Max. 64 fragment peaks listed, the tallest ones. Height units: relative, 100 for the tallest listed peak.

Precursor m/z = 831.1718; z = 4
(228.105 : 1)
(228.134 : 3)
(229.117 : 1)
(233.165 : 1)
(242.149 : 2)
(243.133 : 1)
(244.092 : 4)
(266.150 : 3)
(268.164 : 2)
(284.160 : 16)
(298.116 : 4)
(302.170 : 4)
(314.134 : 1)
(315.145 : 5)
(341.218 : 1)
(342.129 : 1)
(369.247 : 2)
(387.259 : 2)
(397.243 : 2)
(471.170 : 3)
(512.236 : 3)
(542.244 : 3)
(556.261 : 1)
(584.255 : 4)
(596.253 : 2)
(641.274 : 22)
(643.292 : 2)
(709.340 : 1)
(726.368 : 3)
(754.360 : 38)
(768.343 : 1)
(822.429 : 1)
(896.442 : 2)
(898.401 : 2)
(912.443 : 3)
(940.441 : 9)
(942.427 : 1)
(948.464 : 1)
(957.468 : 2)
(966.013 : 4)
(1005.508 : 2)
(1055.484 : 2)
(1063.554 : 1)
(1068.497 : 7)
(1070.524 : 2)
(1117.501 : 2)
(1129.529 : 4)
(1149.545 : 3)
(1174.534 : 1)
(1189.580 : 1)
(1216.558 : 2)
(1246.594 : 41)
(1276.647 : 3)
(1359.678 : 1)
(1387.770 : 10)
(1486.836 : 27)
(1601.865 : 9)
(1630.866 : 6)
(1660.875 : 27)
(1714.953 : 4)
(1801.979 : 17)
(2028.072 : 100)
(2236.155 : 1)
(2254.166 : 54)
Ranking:
* [+57.0215]-IPEDEIWQPEPESLDVPARPITSTFLER (confidence 0.40)
Neutral mass: 3320.658 Da
Identified fragments:
229.117: internal LD
243.133: internal EI
268.164: b2
284.160: internal ITS-H2O
302.170: internal ITS
314.134: internal PES
315.145: internal WQ
342.129: internal PED
471.170: internal PEDE
512.236: b4
542.244: internal PESLD
584.255: internal PEDEI
641.274: b5
726.368: a6
754.360: b6
912.443: a7
940.441: b7
966.013: y17(2+)
1068.497: b8
1276.647: b22-H2O(2+)
1387.770: y12
1486.836: y13
1601.865: y14
1714.953: y15
1801.979: y16
2028.072: y18
2236.155: y20-H2O
2254.166: y20

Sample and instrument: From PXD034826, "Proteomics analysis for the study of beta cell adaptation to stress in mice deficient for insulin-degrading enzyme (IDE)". The sample was taken from Mus musculus. Islets (~100 per mouse) lysed in RIPA, ethanol-precipitated, reduced/alkylated (TCEP/CAA), trypsin digested; nanoLC on 50 cm C18 column, 180 min gradient, Q Exactive Plus, top-10 data-dependent HCD, triplicate injections. Conditions of this sample: strain: NOD; material: pancreatic islets. Proteins were proteolysed with trypsin. Multiply charged fragments may be listed at their singly charged m/z, since the data were charge-deconvoluted.